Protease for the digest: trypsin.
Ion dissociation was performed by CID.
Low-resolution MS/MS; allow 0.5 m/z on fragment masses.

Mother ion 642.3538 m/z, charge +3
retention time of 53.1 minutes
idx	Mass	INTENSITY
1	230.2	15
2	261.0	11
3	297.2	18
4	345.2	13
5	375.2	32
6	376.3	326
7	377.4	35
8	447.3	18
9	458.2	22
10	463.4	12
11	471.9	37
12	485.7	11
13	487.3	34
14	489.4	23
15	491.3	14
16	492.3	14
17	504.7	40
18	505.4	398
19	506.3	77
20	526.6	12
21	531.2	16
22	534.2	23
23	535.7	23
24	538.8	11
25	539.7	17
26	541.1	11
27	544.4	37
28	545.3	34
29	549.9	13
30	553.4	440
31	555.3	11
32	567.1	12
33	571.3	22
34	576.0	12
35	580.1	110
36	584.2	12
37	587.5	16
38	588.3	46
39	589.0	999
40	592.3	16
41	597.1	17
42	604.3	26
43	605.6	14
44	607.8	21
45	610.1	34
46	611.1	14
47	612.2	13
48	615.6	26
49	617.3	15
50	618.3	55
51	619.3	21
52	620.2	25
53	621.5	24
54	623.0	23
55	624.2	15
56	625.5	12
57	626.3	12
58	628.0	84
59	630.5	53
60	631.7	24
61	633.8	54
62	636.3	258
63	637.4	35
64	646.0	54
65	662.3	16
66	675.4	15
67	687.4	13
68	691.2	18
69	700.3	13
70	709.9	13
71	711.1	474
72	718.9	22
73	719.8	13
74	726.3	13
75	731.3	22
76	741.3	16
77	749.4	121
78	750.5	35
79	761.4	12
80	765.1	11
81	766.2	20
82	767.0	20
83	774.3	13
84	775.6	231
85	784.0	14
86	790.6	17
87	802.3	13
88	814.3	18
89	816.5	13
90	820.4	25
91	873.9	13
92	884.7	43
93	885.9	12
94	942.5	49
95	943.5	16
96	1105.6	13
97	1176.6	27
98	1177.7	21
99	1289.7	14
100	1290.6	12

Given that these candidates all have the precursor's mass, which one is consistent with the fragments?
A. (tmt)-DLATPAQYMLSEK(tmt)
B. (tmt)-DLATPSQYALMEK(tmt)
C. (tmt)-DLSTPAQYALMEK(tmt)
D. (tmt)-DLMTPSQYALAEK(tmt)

Answer: C
Matching b and y ions: 7 for A, 16 for B, 18 for C and 9 for D.

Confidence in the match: 0.99
Peak identities:
375.2  y4++
376.3  y1+
377.4  y1+ isotope
458.2  b2+
471.9  b7++
487.3  y2-H2O+
505.4  y2+
506.3  y2+ isotope
544.4  b8-H2O++
553.4  b8++
580.1  b9-H2O++
589.0  b9++
636.3  y3+
637.4  y3+ isotope
711.1  b11++
749.4  y4+
750.5  y4+ isotope
775.6  b12++
820.4  y5+
942.5  b7+
943.5  b7+ isotope
1176.6  b9+
1177.7  b9+ isotope